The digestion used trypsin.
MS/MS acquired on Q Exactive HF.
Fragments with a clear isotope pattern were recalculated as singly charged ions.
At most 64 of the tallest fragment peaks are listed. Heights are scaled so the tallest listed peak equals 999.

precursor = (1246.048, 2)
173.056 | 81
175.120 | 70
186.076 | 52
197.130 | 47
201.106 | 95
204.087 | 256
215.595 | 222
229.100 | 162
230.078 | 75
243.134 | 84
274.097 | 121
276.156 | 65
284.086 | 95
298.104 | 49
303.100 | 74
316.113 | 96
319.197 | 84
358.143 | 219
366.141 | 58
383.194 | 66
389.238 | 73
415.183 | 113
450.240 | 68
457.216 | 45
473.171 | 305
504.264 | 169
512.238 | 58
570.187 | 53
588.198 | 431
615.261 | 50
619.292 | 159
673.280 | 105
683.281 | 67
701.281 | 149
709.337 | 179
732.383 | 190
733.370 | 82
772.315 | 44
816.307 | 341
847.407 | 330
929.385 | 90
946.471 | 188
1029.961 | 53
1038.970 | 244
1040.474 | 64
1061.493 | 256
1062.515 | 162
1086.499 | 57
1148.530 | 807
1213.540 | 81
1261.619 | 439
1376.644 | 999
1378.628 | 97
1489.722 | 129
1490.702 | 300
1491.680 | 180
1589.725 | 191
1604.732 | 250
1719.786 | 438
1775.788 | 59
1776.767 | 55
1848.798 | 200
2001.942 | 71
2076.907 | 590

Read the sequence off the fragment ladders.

The neutral mass calculated from the precursor m/z 1246.048 and charge 2+ is 2490.081 Da.

y-ion ladder, read starting at the C-terminus, from H2O plus a proton (19.018):
y2 276.156: +257.138 = a gap, perhaps E + K, or R + T
y3 389.238: +113.082 = L/I
y4 504.264: +115.026 = D
y5 619.292: +115.028 = D
y6 732.383: +113.091 = L/I
y7 847.407: +115.024 = D
y8 946.471: +99.064 = V
y9 1061.493: +115.022 = D
y10 1148.530: +87.037 = S
y11 1261.619: +113.089 = L/I
y12 1376.644: +115.025 = D
y13 1489.722: +113.078 = L/I
y14 1604.732: +115.010 = D
y16 1848.798: +244.066 = a gap, perhaps D + E
y18 2076.907: +228.109 = a gap, perhaps D + L/I, or E + V, or M + P
MH+ exceeds the last y ion by 414.18, corresponding to an unassigned stretch

From the N-terminus, the b series, with one proton (1.007) as its origin:
b2 173.056: +172.049 = a gap, perhaps D + G
b4 415.183: +242.127 = a gap, perhaps E + L/I, or K + N
b5 512.238: +97.055 = P
b7 772.315: +260.077 = a gap, perhaps E + M

b 512.238 plus y 1848.798 differs from the neutral mass plus two protons by 131.06 = M
b 772.315 plus y 1848.798 differs from the neutral mass plus two protons by 129.02 = E
b 772.315 plus y 1604.732 differs from the neutral mass plus two protons by 115.05 = D

Reading, N- to C-terminus: [gap 172.049][gap 242.127]PMEDDLDLSDVDLDDL[gap 257.138] (unresolved stretches are given as masses). L is written for L/I.

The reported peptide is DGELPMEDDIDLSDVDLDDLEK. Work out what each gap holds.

The gap of 172.049 is DG, calculated 172.048.
The gap of 242.127 is EL, calculated 242.127.
The gap of 257.138 is EK, calculated 257.138.
Calculated mass 2490.084 Da; observed 2490.081 Da.

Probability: 0.99
Labelled peaks: {"173.056": "b2", "201.106": "int PM-CO", "229.100": "int PM", "243.134": "int EL", "276.156": "y2", "284.086": "b3-H2O", "358.143": "int PME", "389.238": "y3", "415.183": "b4", "473.171": "int PMED", "504.264": "y4", "512.238": "b5", "588.198": "int PMEDD", "619.292": "y5", "701.281": "int PMEDDI", "732.383": "y6", "772.315": "b7", "847.407": "y7", "946.471": "y8", "1029.961": "y18-H2O²⁺", "1038.970": "y18²⁺", "1061.493": "y9", "1086.499": "y19-H2O²⁺", "1148.530": "y10", "1261.619": "y11", "1376.644": "y12", "1489.722": "y13", "1604.732": "y14", "1719.786": "y15", "1848.798": "y16", "2076.907": "y18"}